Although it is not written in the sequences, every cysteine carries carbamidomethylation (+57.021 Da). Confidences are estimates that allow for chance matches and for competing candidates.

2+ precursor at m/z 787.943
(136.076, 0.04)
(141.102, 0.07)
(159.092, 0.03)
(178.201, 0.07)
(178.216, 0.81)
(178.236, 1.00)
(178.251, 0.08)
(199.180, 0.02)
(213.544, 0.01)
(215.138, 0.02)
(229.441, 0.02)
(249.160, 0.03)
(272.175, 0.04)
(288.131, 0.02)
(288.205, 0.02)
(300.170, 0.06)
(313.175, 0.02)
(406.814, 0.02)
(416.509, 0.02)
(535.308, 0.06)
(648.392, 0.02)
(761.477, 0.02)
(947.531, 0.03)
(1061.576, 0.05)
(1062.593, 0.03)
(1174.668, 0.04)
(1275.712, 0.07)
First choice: IWTLNGELISTLSK [99%]
Modified residues: none | Molecular formula: C72H119N17O22 | Monoisotopic mass: 1573.8716 Da | Backbone bonds with an ion: 7 of 13 | Residues whose order the peaks leave open: I1-W2, G6-E7, S10-K14
Ion assignments: 535.31 y5; 648.39 y6; 761.48 y7; 947.53 y9; 1061.58 y10; 1174.67 y11; 1275.71 y12; 300.17 b2; 272.18 a2; 159.09 imm W

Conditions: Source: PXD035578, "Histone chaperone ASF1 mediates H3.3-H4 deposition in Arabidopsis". Sample species: Arabidopsis thaliana. Sample conditions: strain: Col-0; method: IP-MS, 140 min gradient, Orbitrap. For digestion, trypsin was used. Frag. method: HCD.